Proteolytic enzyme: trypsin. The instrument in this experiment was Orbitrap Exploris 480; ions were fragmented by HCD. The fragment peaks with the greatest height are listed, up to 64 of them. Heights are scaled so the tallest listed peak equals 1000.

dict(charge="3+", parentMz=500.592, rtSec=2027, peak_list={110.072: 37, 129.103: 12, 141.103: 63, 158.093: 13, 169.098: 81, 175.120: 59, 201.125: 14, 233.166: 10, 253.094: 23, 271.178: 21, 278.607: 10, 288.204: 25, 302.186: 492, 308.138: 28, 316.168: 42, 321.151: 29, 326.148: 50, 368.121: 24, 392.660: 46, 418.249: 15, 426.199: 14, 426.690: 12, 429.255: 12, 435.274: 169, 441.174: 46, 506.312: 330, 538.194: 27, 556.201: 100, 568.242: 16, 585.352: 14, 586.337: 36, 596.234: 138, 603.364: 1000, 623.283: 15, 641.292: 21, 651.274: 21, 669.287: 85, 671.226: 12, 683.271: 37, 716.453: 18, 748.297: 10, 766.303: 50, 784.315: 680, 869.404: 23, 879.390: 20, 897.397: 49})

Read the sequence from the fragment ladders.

Charge 3+ and m/z 500.592 put the neutral mass of the precursor at 1498.754 Da.

Here is the y series, read from the C-terminus and starting from water plus a proton (19.018):
y1 175.120: +156.102 = R
y2 288.204: +113.084 = L/I
y3 435.274: +147.070 = F
y4 506.312: +71.038 = A
y5 603.364: +97.052 = P
y6 716.453: +113.089 = L/I
The last y ion falls 783.31 short of MH+, which corresponds to a gap, left open

b-ion series, N-terminus onward, starting at 1.007 (a proton):
b ion 326.148: +325.141 = a gap, left open
b ion 441.174: +115.026 = D
b ion 556.201: +115.027 = D
b ion 669.287: +113.086 = L/I
b ion 784.315: +115.028 = D
b ion 897.397: +113.082 = L/I

These singly charged ions give only part of the sequence: <325.141>DDLDLPAFLR. Read L as L or I.

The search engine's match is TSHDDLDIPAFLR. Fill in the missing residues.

The gap of 325.141 is TSH, calculated 325.139.
Calculated mass 1498.742 Da; observed 1498.754 Da.

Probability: 99%
Marked peaks: 110.072 [imm(H)], 141.103 [internal PA-28], 158.093 [y(1)-17], 169.098 [internal PA], 175.120 [y(1)], 253.094 [internal HD], 271.178 [y(2)-17], 278.607 [b(5)^2], 288.204 [y(2)], 302.186 [y(5)^2], 308.138 [b(3)-18], 316.168 [internal PAF], 326.148 [b(3)], 368.121 [internal HDD], 392.660 [b(7)^2], 418.249 [y(3)-17], 435.274 [y(3)], 441.174 [b(4)], 506.312 [y(4)], 538.194 [b(5)-18], 556.201 [b(5)], 586.337 [y(5)-17], 603.364 [y(5)], 641.292 [a(6)], 651.274 [b(6)-18], 669.287 [b(6)], 716.453 [y(6)], 766.303 [b(7)-18], 784.315 [b(7)], 869.404 [a(8)], 879.390 [b(8)-18], 897.397 [b(8)]